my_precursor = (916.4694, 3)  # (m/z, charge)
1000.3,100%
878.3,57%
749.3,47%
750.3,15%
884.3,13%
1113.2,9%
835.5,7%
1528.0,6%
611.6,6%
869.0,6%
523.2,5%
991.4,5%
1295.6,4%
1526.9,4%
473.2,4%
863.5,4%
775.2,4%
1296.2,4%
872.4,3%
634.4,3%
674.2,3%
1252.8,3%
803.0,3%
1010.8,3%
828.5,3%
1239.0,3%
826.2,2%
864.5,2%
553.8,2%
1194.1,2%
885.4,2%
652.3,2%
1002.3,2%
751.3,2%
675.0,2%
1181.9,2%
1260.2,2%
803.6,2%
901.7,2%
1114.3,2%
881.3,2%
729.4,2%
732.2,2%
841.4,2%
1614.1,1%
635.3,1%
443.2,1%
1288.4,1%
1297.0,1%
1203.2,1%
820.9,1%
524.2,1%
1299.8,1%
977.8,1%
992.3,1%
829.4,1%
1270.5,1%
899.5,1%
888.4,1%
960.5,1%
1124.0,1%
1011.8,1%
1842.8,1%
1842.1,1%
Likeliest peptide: [+229.1629]-GVNTGAVGSYIYDK[+229.1629]DPEGTVQP plus a sodium ion in place of a proton (+21.982 Da), site not determined
Assignment confidence: 90%
Close rivals: -
Protein match: Cysteine-rich protein 2 (Crip2, Q9DCT8); Organism: Mus musculus
Matched peaks:
mz,ion
652.3,y6+
749.3,y7+
611.6,y9++
828.5,b7+
1526.9,b13+
1000.3,b15++
1252.8,b20++
878.3,b21+++
634.4,y6-H2O+
1194.1,b19-H2O++
635.3,y6-H2O+ 13C
829.4,b7+ 13C

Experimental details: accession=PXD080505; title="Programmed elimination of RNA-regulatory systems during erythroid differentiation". The study covers Homo sapiens and Mus musculus. Proteins were subjected to digestion with trypsin. MS/MS fragmentation: CID. MS2 resolution: low (0.5 m/z tolerance).